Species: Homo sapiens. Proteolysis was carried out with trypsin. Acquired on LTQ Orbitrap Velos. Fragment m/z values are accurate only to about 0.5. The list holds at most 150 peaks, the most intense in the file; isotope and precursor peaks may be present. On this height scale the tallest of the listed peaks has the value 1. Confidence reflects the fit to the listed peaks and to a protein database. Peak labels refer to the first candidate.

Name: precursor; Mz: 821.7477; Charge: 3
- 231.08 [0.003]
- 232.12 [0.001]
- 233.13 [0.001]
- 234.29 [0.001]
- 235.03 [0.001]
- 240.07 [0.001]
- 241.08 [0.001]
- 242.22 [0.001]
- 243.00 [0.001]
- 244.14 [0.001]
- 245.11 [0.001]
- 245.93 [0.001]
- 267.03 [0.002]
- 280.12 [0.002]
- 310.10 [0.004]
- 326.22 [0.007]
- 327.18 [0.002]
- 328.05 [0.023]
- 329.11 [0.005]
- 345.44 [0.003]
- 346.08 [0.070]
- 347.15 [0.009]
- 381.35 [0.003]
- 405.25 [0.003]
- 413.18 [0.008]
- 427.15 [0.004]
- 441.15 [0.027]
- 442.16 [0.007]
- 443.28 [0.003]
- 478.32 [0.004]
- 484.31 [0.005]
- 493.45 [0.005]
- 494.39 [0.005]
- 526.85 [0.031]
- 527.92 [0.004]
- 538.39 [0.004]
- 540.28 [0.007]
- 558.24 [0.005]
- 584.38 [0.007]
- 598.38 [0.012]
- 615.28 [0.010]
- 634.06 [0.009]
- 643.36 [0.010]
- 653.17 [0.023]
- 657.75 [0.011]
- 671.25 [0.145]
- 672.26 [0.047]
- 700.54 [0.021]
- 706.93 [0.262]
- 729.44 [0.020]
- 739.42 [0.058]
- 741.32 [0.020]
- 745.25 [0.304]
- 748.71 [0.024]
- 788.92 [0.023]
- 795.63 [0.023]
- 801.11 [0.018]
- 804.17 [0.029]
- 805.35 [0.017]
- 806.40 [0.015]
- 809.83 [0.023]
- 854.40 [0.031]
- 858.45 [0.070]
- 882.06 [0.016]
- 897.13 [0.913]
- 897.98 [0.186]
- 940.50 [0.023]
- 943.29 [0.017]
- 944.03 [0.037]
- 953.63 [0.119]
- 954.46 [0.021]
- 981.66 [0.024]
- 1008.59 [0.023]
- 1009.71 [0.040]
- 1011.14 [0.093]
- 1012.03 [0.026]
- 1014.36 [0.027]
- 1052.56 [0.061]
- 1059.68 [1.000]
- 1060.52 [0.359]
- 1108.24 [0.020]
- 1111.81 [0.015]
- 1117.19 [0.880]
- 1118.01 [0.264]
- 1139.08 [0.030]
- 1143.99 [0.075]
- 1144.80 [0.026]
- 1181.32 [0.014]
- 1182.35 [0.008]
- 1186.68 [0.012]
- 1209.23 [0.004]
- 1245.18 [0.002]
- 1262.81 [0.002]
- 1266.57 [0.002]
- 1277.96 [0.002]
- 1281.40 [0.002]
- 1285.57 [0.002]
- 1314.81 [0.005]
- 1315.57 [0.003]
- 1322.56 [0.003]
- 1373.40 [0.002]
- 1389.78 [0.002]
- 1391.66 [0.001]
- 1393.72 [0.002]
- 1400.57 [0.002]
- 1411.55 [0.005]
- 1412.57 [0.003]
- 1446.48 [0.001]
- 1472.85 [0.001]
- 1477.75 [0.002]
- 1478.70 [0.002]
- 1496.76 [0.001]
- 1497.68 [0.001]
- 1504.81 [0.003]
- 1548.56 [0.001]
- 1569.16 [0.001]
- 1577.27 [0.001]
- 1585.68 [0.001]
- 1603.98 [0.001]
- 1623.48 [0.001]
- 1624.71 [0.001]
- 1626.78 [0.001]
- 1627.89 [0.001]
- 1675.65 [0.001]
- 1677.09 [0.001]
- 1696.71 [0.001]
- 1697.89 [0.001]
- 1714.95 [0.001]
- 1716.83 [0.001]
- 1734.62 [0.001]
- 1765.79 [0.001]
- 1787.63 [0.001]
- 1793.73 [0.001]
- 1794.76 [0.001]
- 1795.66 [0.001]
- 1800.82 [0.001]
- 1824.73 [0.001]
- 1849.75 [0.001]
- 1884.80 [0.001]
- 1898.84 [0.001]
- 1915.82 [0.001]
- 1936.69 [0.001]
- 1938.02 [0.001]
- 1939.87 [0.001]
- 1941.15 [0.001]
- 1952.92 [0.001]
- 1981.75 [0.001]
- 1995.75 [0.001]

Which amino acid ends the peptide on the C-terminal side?
Arginine, i.e. R.

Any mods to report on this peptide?
Yes. On the peptide: a heavy SILAC label on R21.

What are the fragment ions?
1052.56 = y9 | 526.85 = y9++ | 739.42 = y12++ | 897.13 = y15++ | 953.63 = y16++ | 1011.14 = y17++ | 1059.68 = y18++ | 1117.19 = y19++ | 745.25 = y19+++ | 346.08 = b3 | 671.25 = b6 | 1108.24 = y19-H2O++ | 328.05 = b3-H2O | 653.17 = b6-H2O | 672.26 = b6 isotope

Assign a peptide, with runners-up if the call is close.
TEDPDLPAFYFDPLINPISHR(+6)
Probability correct: 99%

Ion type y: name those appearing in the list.
y9, y12, y15, y16, y17, y18 and y19.